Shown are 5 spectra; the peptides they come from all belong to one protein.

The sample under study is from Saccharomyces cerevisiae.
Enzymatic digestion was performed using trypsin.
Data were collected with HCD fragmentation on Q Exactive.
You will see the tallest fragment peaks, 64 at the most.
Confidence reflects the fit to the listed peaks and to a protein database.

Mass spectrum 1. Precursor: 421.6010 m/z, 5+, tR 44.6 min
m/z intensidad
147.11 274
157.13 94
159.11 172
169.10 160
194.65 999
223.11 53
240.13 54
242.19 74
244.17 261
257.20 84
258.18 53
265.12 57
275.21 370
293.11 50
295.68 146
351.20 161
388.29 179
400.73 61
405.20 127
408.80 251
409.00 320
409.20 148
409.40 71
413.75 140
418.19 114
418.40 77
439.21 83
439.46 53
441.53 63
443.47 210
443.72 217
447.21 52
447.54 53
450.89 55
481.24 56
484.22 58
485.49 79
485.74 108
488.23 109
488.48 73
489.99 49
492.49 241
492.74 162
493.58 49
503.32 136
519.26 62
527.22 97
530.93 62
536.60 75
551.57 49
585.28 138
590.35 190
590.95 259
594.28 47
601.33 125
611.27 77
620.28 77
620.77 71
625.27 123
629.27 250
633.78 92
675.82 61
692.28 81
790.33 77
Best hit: M[Oxidation]SVYEKHHENDQSDIKK
Probability correct: 0.99
Not ruled out: none found
Matched peaks:
194.65 y3 2+
275.21 y2
409.00 precursor-CH4SO 5+ isotope
147.11 y1
590.95 y14 3+
408.80 precursor-CH4SO 5+
590.35 y5
388.29 y3
351.20 y6-NH3 2+
409.20 precursor-CH4SO 5+ 2nd isotope
295.68 y5 2+
503.32 y4
405.20 y10 3+
418.19 precursor-NH3 5+
257.20 y2-H2O
418.40 precursor-NH3 5+ isotope
536.60 y13 3+
409.40 precursor-CH4SO 5+ 3rd isotope
675.82 y11 2+
450.89 y11 3+
258.18 y2-NH3
493.58 y12 3+

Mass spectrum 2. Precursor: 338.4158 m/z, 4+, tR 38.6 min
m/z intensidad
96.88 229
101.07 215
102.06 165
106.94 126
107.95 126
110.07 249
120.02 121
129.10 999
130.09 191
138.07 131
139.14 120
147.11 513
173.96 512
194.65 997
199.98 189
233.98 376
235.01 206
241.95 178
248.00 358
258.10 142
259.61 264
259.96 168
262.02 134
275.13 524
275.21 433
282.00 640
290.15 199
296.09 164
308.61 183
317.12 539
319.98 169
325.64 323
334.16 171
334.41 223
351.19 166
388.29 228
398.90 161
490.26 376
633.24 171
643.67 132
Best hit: HHENDQSDIKK
Probability correct: 0.99
Not ruled out: none found
Matched peaks:
129.10 y1-H2O
194.65 y3 2+
317.12 b5 2+
275.13 b2
147.11 y1
275.21 y2
259.61 b4 2+
110.07 H immonium
388.29 y3
334.41 precursor-NH3 4+ isotope
101.07 Q immonium
130.09 y1-NH3
308.61 b5-NH3 2+
633.24 b5
334.16 precursor-NH3 4+
351.19 y6-NH3 2+
102.06 E immonium
138.07 b2 2+

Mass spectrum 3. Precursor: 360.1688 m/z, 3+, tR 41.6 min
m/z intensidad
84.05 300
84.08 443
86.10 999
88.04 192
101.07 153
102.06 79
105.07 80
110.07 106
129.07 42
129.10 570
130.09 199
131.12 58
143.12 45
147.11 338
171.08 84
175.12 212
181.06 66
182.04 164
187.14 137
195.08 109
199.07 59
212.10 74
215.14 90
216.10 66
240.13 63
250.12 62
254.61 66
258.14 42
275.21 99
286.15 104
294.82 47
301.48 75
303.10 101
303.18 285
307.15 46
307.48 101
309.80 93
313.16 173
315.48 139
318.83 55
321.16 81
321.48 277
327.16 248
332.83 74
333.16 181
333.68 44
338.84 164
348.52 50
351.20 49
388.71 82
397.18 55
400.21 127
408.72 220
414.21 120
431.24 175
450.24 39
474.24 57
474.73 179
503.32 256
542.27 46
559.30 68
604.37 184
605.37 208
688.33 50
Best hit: DM[Oxidation]KEQQQR
Probability correct: 0.99
Not ruled out: none found
Matched peaks:
84.08 K-NH3 immonium
84.05 E-H2O immonium
303.18 y2
408.72 y6 2+
175.12 y1
88.04 a1
431.24 y3
338.84 precursor-CH4SO 3+
101.07 Q immonium
400.21 y6-NH3 2+
414.21 y3-NH3
286.15 y2-NH3
102.06 E immonium
559.30 y4
199.07 b2-CH4SO
688.33 y5
542.27 y4-NH3

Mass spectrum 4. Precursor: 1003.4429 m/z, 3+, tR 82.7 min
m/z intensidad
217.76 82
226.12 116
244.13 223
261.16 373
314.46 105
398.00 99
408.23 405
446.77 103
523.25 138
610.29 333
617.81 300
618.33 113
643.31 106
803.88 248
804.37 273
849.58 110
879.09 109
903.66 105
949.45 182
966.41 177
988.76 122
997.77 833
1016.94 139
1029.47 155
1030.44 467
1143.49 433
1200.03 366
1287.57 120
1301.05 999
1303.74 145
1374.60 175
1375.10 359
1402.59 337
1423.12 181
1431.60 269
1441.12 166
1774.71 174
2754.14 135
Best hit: REEVEWAEEEDEQDREPEISDFNK
Probability correct: 0.99
Not ruled out: none found
Matched peaks:
1301.05 b21 2+
997.77 precursor-NH3 3+
1030.44 b16 2+
1143.49 b18 2+
408.23 y3
261.16 y2
1200.03 b19 2+
1375.10 b22 2+ isotope
1402.59 b11
610.29 y5
617.81 y10 2+
804.37 y13 2+ isotope
1431.60 b23 2+
803.88 y13 2+
244.13 y2-NH3
949.45 y8
1423.12 b23-NH3 2+
1374.60 b22 2+
1774.71 b14
1029.47 b8
523.25 y4
1287.57 b10
643.31 b5

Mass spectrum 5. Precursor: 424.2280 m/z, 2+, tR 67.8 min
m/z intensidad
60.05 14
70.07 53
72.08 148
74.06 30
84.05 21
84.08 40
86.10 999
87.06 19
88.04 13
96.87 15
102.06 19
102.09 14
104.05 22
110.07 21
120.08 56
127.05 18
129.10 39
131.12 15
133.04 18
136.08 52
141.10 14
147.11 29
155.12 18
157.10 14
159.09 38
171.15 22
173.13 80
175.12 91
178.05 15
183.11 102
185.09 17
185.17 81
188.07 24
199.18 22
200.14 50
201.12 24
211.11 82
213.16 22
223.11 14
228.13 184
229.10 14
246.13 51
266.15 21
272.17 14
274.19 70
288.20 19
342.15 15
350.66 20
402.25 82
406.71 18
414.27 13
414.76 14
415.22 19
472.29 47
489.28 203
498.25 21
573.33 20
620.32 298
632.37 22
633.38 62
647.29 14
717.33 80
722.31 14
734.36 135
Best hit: LNMSNIR
Probability correct: 0.99
Not ruled out: none found
Matched peaks:
86.10 L/I immonium
620.32 y5
489.28 y4
228.13 b2
734.36 y6
175.12 y1
211.11 b2-NH3
402.25 y3
717.33 y6-NH3
200.14 a2
104.05 M immonium
415.22 precursor-H2O 2+
87.06 N immonium
288.20 y2
342.15 b3-NH3
60.05 S immonium

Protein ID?
RNA polymerase-associated protein RTF1 (RTF1, P53064).

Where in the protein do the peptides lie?
DMKEQQQR (129-136), REEVEWAEEEDEQDREPEISDFNK (223-246), MSVYEKHHENDQSDIKK (434-450), HHENDQSDIKK (440-450), LNMSNIR (461-467).

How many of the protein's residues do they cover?
56 of 558 residues (10%).